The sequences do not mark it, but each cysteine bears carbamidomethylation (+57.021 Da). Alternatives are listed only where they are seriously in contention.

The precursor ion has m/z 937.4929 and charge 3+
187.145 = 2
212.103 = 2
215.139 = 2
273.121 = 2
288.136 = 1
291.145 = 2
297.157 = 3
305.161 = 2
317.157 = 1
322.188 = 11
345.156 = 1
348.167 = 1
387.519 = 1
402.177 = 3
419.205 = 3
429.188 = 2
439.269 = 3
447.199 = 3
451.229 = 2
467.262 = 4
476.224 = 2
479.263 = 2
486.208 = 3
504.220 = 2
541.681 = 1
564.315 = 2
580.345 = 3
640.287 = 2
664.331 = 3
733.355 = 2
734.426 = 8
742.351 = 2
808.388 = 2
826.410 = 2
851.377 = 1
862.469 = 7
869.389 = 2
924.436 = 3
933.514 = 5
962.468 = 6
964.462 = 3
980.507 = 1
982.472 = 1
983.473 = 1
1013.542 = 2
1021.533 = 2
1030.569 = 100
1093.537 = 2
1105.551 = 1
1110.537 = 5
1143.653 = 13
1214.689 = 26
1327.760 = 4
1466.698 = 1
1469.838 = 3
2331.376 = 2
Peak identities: 187.145 int(TI-28), 212.103 int(GPG), 215.139 int(TI), 273.121 int(QSG), 297.157 int(PAQ), 305.161 y2-17, 322.188 y2, 419.205 a6, 429.188 b6-18, 447.199 b6, 451.229 y3, 467.262 y8(2+), 476.224 a7, 479.263 int(PGPGGL), 486.208 b7-18, 504.220 b7, 564.315 y4, 580.345 int(PAQGLI), 640.287 b9-18, 734.426 y6, 851.377 b12-18, 862.469 y7, 869.389 b12, 933.514 y8, 964.462 b13-18, 982.472 b13, 1013.542 y9-17, 1030.569 y9, 1110.537 b14, 1143.653 y10, 1214.689 y11, 1327.760 y12
Sequences that fit: {"GGGFGAGPGPGGLQSGQTIALPAQGLIEFR": "99%"}
Molecular formula: C125H196N36O38 | Calculated monoisotopic mass: 2809.4511 Da | Error: +2.0 ppm | Bond coverage: 15 of 29 | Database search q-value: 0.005 | Species: Homo sapiens | Measured neutral mass: 2809.457 Da | Specificity: one end was not made by the enzyme

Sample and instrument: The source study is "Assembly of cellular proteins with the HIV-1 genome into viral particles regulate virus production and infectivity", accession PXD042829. The sample analysed here came from Homo sapiens. Conditions of this sample: strain: Jurkat Flp-In T-REx; material: GFP-trap immunoprecipitate from cell lysate. Protease used: trypsin. Spectrometer: Q Exactive. Charge deconvolution was applied to those fragments whose charge was readable.